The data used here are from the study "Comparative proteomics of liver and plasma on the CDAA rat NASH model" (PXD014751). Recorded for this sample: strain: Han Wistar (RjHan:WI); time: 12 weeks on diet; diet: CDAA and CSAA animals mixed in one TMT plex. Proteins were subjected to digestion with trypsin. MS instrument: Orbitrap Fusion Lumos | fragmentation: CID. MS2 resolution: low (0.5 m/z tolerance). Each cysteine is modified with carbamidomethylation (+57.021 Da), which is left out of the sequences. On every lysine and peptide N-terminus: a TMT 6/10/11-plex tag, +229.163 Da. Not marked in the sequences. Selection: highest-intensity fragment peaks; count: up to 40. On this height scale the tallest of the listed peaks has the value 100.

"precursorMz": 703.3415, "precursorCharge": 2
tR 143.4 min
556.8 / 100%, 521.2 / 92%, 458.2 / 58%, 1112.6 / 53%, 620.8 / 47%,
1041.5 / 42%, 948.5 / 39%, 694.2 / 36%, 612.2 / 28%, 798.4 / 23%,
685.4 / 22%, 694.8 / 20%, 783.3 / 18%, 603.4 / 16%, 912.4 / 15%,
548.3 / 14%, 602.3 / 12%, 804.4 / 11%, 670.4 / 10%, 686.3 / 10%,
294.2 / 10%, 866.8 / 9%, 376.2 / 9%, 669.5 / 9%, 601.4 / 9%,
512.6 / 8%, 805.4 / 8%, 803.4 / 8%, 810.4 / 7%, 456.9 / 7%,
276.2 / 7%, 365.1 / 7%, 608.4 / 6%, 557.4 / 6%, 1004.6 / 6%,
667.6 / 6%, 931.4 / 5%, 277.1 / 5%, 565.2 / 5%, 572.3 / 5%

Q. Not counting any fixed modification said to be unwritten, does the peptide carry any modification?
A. No, there is none to report.

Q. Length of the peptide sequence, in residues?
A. 10 residues.

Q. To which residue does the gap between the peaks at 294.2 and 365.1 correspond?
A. A difference of 70.9 is observed; it matches alanine (A), residue mass 71.0.

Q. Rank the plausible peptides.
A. DIPNENEAQF
Conf.: high

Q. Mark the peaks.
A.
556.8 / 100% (?), 521.2 / 92% (?), 458.2 / 58% (b2), 1112.6 / 53% (b8), 620.8 / 47% (?),
1041.5 / 42% (b7), 948.5 / 39% (y8), 694.2 / 36% (prec-H2O^2), 612.2 / 28% (?), 798.4 / 23% (b5),
685.4 / 22% (?), 694.8 / 20% (?), 783.3 / 18% (?), 603.4 / 16% (?), 912.4 / 15% (b6),
548.3 / 14% (?), 602.3 / 12% (?), 804.4 / 11% (?), 670.4 / 10% (?), 686.3 / 10% (?),
294.2 / 10% (y2), 866.8 / 9% (?), 376.2 / 9% (?), 669.5 / 9% (b4), 601.4 / 9% (?),
512.6 / 8% (?), 805.4 / 8% (?), 803.4 / 8% (?), 810.4 / 7% (?), 456.9 / 7% (?),
276.2 / 7% (y2-H2O), 365.1 / 7% (y3), 608.4 / 6% (y5), 557.4 / 6% (?), 1004.6 / 6% (?),
667.6 / 6% (?), 931.4 / 5% (y8-NH3), 277.1 / 5% (?), 565.2 / 5% (?), 572.3 / 5% (?)

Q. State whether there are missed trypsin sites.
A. None.